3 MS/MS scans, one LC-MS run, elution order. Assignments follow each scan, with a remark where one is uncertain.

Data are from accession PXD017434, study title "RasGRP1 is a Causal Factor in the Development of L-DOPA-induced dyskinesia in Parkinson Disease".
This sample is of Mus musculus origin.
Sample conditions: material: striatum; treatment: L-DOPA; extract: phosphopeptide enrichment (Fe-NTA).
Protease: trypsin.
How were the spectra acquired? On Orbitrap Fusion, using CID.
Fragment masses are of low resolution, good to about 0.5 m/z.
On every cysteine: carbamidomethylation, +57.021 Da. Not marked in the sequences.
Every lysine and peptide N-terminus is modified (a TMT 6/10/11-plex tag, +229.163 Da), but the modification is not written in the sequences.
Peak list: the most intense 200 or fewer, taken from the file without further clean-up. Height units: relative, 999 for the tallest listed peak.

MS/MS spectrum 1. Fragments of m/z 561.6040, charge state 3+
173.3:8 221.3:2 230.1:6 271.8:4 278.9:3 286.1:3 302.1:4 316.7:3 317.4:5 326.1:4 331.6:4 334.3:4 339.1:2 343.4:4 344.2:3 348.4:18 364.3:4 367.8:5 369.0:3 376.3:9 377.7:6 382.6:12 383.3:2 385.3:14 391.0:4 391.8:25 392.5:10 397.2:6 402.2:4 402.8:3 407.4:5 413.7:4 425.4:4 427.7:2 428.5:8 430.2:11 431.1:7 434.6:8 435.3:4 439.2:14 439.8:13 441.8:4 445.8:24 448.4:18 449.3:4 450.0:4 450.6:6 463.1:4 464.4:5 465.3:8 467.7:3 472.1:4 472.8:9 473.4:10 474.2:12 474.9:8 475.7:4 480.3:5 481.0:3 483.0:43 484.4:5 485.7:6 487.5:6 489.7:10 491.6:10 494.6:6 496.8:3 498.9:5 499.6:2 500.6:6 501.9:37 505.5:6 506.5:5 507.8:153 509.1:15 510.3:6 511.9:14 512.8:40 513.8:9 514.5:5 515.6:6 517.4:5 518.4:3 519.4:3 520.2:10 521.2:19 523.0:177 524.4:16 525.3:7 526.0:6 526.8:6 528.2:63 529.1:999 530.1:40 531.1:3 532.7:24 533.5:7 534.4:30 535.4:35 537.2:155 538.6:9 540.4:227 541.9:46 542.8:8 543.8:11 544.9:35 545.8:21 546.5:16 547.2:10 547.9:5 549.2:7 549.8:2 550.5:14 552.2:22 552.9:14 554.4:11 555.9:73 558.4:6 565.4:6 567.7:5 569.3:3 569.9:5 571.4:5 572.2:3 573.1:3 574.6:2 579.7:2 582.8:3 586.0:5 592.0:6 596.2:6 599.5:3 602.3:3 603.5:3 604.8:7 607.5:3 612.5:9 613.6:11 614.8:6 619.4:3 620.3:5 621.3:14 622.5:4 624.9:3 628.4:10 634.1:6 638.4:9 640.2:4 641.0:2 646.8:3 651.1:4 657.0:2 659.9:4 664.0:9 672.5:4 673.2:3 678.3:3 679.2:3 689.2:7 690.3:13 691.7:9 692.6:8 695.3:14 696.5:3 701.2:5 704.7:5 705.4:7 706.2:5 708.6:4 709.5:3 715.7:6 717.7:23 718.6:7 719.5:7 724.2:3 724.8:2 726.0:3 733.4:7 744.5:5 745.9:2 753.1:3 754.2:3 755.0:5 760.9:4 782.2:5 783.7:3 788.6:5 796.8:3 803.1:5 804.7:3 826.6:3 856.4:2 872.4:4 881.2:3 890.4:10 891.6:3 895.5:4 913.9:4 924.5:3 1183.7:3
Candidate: SIQHSIS(ph)M(ox)PAMR 0.55; else SIQHS(ph)ISM(ox)PAMR 0.30; else SIQHSIS(ph)MPAM(ox)R 0.10
The doubt is over which residue is modified.
Fragment matches, taking the likeliest candidate:
* 391.8 = b5++
* 445.8 = y8-H3PO4++
* 483.0 = b7-H3PO4++
* 523.0 = b7-H2O++
* 529.1 = p-H3PO4+++
* 540.4 = b3-H2O
* 555.9 = p-H2O+++

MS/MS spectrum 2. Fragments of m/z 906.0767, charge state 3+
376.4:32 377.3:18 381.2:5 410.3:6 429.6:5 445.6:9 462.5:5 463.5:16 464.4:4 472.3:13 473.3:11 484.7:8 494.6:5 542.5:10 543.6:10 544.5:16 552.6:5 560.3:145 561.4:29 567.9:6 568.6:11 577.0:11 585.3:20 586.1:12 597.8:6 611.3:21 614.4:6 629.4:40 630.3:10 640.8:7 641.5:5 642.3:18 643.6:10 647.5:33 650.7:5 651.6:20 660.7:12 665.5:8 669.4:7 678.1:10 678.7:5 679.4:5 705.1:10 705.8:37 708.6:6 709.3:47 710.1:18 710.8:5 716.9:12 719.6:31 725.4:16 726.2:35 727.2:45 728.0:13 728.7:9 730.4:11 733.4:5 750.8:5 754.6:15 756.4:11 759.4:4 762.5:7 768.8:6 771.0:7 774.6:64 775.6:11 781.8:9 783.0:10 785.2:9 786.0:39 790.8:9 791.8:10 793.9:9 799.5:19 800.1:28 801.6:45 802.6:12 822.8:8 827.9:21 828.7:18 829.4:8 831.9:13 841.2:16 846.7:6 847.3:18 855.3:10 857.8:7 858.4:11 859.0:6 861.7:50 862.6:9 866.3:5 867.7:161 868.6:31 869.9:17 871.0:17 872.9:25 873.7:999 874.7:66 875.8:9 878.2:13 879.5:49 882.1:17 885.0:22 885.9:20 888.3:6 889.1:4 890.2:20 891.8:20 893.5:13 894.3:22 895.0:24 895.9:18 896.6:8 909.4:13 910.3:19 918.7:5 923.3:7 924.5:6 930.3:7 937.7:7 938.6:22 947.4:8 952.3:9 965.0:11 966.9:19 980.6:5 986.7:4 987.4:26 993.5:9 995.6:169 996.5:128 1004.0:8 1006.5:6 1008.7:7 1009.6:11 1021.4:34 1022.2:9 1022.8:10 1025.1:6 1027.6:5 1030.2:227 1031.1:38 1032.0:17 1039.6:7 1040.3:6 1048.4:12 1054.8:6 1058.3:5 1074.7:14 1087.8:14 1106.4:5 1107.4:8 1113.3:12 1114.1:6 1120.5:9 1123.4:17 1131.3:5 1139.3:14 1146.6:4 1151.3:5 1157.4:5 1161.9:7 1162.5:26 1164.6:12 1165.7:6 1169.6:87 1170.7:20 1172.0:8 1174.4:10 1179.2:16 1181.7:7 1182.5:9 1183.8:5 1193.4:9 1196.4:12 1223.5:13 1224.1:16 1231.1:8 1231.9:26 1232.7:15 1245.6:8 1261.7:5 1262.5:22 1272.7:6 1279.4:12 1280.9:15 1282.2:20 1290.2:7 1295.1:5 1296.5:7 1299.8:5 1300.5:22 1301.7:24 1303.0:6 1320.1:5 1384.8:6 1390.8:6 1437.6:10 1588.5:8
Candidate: LEAVSHTSDMHCGYGDS(ph)PSK 0.98
Fragment matches:
* 376.4 = y1
* 560.3 = y3
* 561.4 = y3 isotope
* 629.4 = y4-H3PO4
* 630.3 = y4-H3PO4 isotope
* 727.2 = y4
* 728.0 = y4 isotope
* 774.6 = y11++
* 801.6 = y6-H3PO4
* 802.6 = y6-H3PO4 isotope
* 827.9 = b13++
* 873.7 = p-H3PO4+++
* 995.6 = b16++
* 1021.4 = y8-H3PO4
* 1030.2 = b17-H3PO4++
* 1169.6 = b9
* 1170.7 = b9 isotope
* 1262.5 = y9-NH3
* 1300.5 = b10

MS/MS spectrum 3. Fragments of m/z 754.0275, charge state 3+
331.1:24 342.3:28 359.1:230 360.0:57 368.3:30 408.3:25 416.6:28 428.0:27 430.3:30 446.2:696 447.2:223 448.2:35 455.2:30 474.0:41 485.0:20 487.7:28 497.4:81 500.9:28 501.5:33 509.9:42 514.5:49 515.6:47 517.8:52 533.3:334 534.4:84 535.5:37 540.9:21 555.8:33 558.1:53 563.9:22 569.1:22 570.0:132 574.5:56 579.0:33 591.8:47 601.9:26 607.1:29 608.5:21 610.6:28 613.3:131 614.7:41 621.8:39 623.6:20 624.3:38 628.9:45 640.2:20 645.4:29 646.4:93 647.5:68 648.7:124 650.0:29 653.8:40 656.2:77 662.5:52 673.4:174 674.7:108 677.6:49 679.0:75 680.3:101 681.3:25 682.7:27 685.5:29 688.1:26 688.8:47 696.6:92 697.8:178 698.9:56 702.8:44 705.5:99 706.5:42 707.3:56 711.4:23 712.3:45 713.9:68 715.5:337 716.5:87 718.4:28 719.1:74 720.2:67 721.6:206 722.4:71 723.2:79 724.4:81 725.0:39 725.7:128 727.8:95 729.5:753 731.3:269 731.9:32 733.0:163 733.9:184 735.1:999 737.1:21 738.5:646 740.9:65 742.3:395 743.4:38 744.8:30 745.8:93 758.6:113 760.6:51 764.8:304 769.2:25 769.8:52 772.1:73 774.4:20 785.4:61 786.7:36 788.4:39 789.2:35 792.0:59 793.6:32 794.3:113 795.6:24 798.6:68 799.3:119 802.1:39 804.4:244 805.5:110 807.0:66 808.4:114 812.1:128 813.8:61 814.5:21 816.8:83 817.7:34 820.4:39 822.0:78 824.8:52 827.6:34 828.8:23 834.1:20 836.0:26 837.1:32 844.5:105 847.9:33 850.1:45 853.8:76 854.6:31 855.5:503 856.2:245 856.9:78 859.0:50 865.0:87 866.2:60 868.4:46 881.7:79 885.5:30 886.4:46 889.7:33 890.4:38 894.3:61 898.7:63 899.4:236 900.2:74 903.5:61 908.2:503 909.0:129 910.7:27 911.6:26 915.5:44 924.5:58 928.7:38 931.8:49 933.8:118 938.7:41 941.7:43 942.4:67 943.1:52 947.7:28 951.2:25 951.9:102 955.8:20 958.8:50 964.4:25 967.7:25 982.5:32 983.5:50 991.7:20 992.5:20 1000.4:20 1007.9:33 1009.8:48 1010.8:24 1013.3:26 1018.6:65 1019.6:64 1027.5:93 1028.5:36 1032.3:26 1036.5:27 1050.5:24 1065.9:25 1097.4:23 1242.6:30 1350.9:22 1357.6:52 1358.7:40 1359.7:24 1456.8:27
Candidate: QS(ph)SVTSQSQDVASLSSPSR 0.70; else QSS(ph)VTSQSQDVASLSSPSR 0.30
The doubt is over which residue is modified.
Fragment matches, taking the likeliest candidate:
* 359.1 = y3
* 360.0 = y3 isotope
* 446.2 = y4
* 447.2 = y4 isotope
* 533.3 = y5
* 534.4 = y5 isotope
* 613.3 = b4-H3PO4
* 646.4 = y6
* 680.3 = b11-H3PO4++
* 711.4 = b4
* 715.5 = b12-H3PO4++
* 721.6 = p-H3PO4+++
* 764.8 = b12++
* 794.3 = b5-H2O
* 804.4 = y8
* 805.5 = y8 isotope
* 855.5 = b14-H2O++
* 899.4 = b6
* 900.2 = b6 isotope
* 908.2 = b15++
* 951.9 = y18++ or b16++
* 1027.5 = b7
* 1028.5 = b7 isotope
* 1242.6 = b9
* 1357.6 = b10